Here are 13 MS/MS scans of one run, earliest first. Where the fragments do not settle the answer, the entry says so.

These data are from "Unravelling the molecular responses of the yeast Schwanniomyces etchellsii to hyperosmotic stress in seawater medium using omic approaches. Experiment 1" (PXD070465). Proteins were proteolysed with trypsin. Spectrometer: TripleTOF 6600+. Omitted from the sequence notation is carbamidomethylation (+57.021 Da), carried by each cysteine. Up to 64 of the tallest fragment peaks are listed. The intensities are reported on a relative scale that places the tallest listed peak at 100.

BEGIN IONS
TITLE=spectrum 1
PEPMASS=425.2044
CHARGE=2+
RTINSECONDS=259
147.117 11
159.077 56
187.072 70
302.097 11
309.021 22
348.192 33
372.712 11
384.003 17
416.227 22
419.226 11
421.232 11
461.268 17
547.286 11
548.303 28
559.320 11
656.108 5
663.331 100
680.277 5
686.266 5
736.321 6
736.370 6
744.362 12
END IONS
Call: DADSISNK
Assignment confidence: weak
Precursor neutral mass: 848.394 Da
Ion assignments: {"y6": 663.331, "b2": 187.072, "a2": 159.077, "y3": 348.192, "y5": 548.303, "y4": 461.268, "b3": 302.097, "b7-NH3": 686.266}

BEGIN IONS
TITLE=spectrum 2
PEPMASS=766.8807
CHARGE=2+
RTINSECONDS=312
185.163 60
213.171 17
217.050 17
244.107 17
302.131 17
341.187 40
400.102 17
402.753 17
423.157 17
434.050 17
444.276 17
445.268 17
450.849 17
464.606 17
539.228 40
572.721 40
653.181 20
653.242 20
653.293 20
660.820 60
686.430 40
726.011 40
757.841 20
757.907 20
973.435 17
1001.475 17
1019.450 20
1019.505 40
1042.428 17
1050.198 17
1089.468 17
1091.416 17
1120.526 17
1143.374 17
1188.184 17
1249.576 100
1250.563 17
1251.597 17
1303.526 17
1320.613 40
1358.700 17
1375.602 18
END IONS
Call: VIAETEQSDDAKAR
Assignment confidence: weak
Precursor neutral mass: 1531.747 Da
Ion assignments: {"y11": 1249.576, "a2": 185.163, "y12": 1320.613, "b9": 973.435, "y9-H2O": 1001.475, "y10": 1120.526}

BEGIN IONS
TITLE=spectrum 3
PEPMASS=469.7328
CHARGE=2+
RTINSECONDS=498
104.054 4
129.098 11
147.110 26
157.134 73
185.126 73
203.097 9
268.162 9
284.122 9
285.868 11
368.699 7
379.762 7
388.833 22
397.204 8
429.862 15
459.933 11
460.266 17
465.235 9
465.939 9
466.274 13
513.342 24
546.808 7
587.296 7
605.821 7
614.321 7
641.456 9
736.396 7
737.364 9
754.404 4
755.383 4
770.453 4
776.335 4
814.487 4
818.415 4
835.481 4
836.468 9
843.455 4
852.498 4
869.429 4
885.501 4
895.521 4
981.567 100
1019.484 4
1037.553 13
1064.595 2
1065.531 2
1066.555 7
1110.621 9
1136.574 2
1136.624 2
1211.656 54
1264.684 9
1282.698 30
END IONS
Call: no confident match
Precursor neutral mass: 937.451 Da

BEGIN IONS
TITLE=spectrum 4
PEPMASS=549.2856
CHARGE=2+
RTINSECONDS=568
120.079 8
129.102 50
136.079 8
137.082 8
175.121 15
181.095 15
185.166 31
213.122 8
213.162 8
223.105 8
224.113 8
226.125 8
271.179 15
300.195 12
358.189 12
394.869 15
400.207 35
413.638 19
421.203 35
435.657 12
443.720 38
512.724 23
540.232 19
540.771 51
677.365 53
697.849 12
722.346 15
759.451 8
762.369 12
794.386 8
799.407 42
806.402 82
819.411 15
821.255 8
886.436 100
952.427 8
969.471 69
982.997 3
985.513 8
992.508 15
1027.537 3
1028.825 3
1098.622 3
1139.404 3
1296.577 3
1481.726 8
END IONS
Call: KYEPLYER
Assignment confidence: moderate
Precursor neutral mass: 1096.557 Da
Ion assignments: {"y6": 806.402, "y7": 969.471, "y5": 677.365, "precursor-NH3++": 540.771, "b3": 421.203, "y1": 175.121, "y7-NH3": 952.427}

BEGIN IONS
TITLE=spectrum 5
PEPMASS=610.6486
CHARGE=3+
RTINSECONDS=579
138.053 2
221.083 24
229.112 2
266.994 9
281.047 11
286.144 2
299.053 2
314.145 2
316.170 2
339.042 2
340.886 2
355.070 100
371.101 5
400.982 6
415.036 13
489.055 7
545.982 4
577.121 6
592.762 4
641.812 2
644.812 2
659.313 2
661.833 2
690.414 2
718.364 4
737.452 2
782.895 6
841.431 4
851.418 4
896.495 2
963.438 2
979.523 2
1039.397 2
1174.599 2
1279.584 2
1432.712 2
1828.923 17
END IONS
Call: KHELSQQEKDELFAK
Assignment confidence: moderate
Precursor neutral mass: 1828.924 Da
Ion assignments: {"y13++": 782.895, "y14++": 851.418, "y12++": 718.364, "y11++": 661.833, "b8-NH3": 963.438, "y8": 979.523}

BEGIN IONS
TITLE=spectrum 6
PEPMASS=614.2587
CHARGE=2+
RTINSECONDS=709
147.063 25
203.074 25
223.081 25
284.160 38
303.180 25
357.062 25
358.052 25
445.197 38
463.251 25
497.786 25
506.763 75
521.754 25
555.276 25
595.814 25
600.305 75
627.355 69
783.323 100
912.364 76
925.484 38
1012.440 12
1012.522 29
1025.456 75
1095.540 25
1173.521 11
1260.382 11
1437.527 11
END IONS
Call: none found
Precursor neutral mass: 1226.503 Da

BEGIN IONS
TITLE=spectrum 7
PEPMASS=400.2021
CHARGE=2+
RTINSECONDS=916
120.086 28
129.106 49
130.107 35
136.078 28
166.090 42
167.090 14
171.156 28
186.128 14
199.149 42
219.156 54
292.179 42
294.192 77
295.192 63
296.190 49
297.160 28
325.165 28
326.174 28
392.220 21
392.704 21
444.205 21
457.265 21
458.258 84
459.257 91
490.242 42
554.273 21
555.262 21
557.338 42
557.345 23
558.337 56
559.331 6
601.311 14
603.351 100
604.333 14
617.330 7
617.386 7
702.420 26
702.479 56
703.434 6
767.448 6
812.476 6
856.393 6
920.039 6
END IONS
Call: unidentified
Precursor neutral mass: 798.390 Da

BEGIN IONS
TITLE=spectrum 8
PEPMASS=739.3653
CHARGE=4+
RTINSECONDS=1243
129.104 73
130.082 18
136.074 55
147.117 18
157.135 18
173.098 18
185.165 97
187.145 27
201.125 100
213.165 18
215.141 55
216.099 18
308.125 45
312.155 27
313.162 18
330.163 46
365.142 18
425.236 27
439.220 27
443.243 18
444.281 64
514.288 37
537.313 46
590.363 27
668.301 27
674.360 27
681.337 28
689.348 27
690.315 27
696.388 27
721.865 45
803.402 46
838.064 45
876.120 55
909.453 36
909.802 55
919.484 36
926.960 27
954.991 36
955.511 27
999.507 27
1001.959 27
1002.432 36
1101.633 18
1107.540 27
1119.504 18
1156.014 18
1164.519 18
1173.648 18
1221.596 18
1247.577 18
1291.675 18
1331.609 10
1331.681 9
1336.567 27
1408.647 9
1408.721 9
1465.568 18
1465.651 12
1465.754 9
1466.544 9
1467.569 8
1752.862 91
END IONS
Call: DITIALVGNKHDLVEDDNDGDDSSLRK
Assignment confidence: strong
Calculated monoisotopic mass: 2953.4265 Da
Precursor error: +1.9 ppm
Intensity explained: 26%
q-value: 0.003
Precursor neutral mass: 2953.432 Da
Residues the ladder does not order: D1-I2, V7-E15, D16-D19, G20-D22, S23-K27
Ion assignments: {"a2": 201.125, "y7-NH3": 803.402, "b3": 330.163, "y23+++": 838.064, "b5": 514.288, "y25+++": 909.453, "y12": 1336.567, "b3-H2O": 312.155, "b4-H2O": 425.236, "y8++": 439.220, "y5": 590.363, "b4": 443.243, "y21-NH3++": 1156.014, "y21++": 1164.519, "y23-H2O++": 1247.577}

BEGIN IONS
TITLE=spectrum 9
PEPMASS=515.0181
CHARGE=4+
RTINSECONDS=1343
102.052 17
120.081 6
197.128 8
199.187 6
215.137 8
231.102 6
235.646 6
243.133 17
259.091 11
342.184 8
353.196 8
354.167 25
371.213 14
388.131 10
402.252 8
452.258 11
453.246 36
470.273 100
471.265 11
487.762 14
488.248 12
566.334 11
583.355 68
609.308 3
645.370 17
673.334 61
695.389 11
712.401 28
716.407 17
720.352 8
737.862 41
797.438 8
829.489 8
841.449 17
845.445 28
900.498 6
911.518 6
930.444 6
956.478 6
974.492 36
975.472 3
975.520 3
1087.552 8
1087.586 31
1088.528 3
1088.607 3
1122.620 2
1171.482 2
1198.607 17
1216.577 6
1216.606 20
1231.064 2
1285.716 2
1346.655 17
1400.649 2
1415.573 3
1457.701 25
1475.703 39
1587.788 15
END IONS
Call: unidentified
Precursor neutral mass: 2056.043 Da

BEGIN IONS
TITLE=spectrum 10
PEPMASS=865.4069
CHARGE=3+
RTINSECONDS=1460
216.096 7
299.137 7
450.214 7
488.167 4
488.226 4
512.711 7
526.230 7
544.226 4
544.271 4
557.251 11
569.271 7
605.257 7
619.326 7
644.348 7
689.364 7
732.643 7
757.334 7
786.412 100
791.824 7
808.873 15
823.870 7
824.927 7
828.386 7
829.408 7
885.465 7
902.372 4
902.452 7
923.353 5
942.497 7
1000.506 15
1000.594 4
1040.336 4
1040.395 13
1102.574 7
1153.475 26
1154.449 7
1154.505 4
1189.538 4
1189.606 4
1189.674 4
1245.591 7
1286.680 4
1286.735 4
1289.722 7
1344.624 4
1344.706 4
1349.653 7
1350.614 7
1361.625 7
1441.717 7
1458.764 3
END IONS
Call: YYCDGMHLIPVGSTDVPGQETVR
Assignment confidence: strong
Calculated monoisotopic mass: 2593.1941 Da
Precursor error: +1.8 ppm
Intensity explained: 45%
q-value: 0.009
Precursor neutral mass: 2593.199 Da
Residues the ladder does not order: Y1-L8, P10-V11, G12-T14, G18-R23
Ion assignments: {"y7": 786.412, "b9": 1153.475, "y9": 1000.506, "b8": 1040.395, "internal PVGSTD": 557.251, "a2": 299.137, "y6": 689.364, "y8": 885.465, "y12": 1245.591, "y14": 1441.717}

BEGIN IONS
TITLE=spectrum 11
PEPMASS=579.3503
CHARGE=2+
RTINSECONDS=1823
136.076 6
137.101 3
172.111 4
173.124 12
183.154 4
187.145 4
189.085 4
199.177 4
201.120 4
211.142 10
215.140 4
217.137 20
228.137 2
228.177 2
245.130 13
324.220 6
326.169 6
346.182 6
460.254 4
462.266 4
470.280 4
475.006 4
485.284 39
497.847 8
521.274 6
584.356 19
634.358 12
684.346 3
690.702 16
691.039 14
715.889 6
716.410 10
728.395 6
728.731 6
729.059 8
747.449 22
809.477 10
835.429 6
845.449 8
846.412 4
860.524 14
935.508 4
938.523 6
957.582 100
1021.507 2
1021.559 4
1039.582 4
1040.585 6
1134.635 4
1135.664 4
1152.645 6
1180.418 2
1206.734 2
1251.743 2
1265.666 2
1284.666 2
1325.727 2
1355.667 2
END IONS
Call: SIPLLLTCIK
Assignment confidence: moderate
Precursor neutral mass: 1156.686 Da
Ion assignments: {"y8": 957.582, "y6": 747.449, "y7": 860.524, "y5": 634.358, "y4": 521.274, "b2": 201.120, "y8-H2O++": 470.280}
Likely interfering peptide: LKEPDLLETLVPNVR, charge 3, m/z 579.34; its peaks: y4 485.284, b7 809.477, b8 938.523, b10 1152.645

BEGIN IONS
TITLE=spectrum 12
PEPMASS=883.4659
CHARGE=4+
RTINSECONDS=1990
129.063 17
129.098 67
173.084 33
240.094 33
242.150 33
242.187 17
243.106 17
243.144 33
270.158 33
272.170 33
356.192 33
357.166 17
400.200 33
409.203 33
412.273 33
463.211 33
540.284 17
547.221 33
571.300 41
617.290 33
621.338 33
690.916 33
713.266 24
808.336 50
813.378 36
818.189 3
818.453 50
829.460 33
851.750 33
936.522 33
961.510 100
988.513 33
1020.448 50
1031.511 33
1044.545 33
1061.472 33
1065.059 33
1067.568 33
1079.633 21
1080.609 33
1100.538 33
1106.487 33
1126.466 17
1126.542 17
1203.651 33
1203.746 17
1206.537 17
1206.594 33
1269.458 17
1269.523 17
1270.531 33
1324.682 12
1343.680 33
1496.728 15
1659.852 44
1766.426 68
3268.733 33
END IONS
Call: YVHQGGIKPFFEQQIQDAEIKIQTTTQNLR
Assignment confidence: weak
Precursor neutral mass: 3529.834 Da
Ion assignments: {"y8": 961.510, "b14": 1659.852, "b3": 400.200, "y16++": 936.522, "y27+++": 1044.545, "y28": 3268.733, "y22++": 1324.682}

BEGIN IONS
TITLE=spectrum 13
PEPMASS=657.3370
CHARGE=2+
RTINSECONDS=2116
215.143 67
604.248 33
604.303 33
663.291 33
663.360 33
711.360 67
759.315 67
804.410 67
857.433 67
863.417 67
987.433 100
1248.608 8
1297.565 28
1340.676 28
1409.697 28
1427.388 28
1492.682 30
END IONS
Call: GQTGLFSIFGMR
Assignment confidence: weak
Precursor neutral mass: 1312.659 Da
Ion assignments: {"b8": 804.410, "y7": 857.433, "b6": 604.303}